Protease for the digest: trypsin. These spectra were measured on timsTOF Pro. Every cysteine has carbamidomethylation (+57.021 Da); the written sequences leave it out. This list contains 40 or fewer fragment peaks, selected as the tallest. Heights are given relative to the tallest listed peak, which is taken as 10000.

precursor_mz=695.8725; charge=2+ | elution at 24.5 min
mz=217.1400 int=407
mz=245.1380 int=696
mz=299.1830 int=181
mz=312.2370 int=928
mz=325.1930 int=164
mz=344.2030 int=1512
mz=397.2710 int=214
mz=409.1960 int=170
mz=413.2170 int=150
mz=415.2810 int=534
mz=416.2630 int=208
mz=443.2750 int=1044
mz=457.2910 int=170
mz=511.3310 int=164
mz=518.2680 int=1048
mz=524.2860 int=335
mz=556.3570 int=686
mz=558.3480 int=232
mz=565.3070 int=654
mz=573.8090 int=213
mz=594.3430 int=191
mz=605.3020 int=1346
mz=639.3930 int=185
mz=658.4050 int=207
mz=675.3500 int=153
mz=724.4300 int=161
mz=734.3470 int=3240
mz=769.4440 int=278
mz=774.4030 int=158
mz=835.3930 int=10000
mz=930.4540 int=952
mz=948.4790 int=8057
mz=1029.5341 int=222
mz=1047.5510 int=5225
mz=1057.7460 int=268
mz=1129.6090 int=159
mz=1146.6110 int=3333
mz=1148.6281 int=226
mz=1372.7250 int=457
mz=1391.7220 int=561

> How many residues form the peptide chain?
Its length is 13 residues.

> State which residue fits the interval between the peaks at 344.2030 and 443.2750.
With a residue mass of 99.0684, valine (V) matches the gap of 99.0720.

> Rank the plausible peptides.
1) MIVVLTESGNTAR (99%)

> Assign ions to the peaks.
- a2, 217.1400
- b3, 344.2030
- y8-H2O^2, 409.1960
- b4, 443.2750
- y5, 518.2680
- b5, 556.3570
- y11-NH3^2, 565.3070
- y11^2, 573.8090
- y6, 605.3020
- b6-H2O, 639.3930
- y7, 734.3470
- y8, 835.3930
- y9-H2O, 930.4540
- y9, 948.4790
- y10-H2O, 1029.5341
- y10, 1047.5510
- y11, 1146.6110

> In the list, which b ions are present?
b3, b4 and b5.

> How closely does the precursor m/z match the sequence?
The calculated m/z equals 695.8716; accordingly, the error equals +1.3 ppm.

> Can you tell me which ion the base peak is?
The ion at m/z 835.3930 is y8, corresponding to the last 8 residues (TESGNTAR), charge 1+.

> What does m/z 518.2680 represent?
The peak at m/z 518.2680 belongs to y5, i.e. the last 5 residues (GNTAR), charge 1+.